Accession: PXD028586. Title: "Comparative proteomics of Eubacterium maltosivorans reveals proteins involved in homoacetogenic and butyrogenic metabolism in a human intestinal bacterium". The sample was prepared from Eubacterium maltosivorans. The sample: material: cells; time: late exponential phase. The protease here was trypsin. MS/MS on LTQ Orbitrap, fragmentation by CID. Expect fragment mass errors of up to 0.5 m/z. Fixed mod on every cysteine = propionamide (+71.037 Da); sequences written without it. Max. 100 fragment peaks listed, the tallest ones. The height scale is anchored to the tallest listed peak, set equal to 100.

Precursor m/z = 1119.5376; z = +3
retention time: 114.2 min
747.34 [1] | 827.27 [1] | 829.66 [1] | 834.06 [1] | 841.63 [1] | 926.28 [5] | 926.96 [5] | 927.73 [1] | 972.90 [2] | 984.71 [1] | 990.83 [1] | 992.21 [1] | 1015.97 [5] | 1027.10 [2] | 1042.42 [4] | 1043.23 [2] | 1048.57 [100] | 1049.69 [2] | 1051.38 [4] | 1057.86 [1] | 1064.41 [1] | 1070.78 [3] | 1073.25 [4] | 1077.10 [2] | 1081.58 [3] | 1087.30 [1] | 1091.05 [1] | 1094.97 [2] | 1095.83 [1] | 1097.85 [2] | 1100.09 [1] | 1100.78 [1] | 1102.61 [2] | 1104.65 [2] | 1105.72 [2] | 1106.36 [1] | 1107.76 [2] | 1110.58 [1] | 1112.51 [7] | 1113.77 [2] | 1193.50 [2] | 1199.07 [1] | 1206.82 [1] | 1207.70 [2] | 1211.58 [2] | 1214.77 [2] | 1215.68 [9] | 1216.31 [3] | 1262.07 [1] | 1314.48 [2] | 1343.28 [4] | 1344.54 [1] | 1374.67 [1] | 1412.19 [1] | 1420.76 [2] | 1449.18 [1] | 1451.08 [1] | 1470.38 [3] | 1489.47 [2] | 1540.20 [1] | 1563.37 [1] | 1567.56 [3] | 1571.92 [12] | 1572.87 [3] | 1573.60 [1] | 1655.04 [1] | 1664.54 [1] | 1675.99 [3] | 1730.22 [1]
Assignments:
y9: 926.28
y29+++: 1015.97
y30+++: 1048.57
b21++: 1073.25
y10: 1112.51
y11: 1211.58
b23++ or b12: 1215.68
y25++: 1314.48
y26++: 1343.28
b27++: 1420.76
b28++: 1470.38
b16: 1567.56
y30++: 1571.92
Call: NVPM[+15.9949]NVGGGPLYGHSALGEDYVWPELAVNGAR selected as M+1
Estimated confidence: 55%
Next best: NVPM[+15.9949]N[+0.9840]VGGGPLYGHSALGEDYVWPELAVNGAR (15%); N[+0.9840]VPM[+15.9949]NVGGGPLYGHSALGEDYVWPELAVNGAR (15%)
Protein match: Uncharacterized protein (CPZ25_000625, A0A4P9C3F6); Protein positions: 170-201; Species: Eubacterium maltosivorans